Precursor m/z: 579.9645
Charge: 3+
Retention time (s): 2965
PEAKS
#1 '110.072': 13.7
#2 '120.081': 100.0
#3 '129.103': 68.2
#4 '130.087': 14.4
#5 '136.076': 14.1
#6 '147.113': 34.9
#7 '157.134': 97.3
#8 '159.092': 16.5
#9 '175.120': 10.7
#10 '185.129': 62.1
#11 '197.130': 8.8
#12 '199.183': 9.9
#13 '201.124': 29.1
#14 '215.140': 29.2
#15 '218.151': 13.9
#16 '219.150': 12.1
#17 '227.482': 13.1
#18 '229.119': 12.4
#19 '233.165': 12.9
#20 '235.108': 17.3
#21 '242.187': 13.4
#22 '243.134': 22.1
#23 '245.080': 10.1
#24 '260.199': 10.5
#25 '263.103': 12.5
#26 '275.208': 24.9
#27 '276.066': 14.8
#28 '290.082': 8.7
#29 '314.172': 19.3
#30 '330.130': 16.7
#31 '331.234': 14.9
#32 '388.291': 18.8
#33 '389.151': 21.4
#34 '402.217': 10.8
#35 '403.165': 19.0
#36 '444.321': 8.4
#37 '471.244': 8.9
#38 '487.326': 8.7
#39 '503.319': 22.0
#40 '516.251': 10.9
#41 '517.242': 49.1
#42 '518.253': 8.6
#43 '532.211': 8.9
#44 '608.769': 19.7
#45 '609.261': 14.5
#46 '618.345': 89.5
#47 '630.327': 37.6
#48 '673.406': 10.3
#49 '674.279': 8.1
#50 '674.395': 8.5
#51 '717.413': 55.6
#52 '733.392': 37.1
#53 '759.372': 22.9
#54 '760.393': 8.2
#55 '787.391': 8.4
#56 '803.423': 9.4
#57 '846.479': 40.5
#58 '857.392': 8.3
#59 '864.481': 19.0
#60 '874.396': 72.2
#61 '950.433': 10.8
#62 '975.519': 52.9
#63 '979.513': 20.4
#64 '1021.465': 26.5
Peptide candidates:
1. KLC(+57.02)DLEDFVDDLKK [0.99]
Mods: carbamidomethylation on C3
Molecular formula: C76H124N18O26S
Error: +3.6 ppm
Bond coverage: 12 of 13
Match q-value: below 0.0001
Organism: Bos taurus
Residues whose order the peaks leave open: K1-L2
Peak annotations: 120.081 (imm(F)); 129.103 (y(1)-H2O); 130.087 (y(1)-NH3); 147.113 (y(1)); 201.124 (internal-DL-CO); 215.140 (internal-LE-CO); 229.119 (internal-DL); 235.108 (internal-DF-CO); 242.187 (b(2)); 243.134 (internal-LE); 263.103 (internal-DF); 275.208 (y(2)); 276.066 (internal-C(+57.02)D); 330.130 (internal-VDD); 388.291 (y(3)); 389.151 (internal-LC(+57.02)D); 402.217 (b(3)); 503.319 (y(4)); 517.242 (b(4)); 618.345 (y(5)); 630.327 (b(5)); 717.413 (y(6)); 759.372 (b(6)); 846.479 (y(7)-H2O); 864.481 (y(7)); 874.396 (b(7)); 979.513 (y(8)); 1021.465 (b(8))

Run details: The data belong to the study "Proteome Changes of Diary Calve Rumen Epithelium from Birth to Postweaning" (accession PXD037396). The origin of the sample is Bos taurus. Experimental condition: strain: Holstein; material: rumen epithelium. Proteins were cut into peptides with trypsin. Acquired on Q Exactive HF with HCD.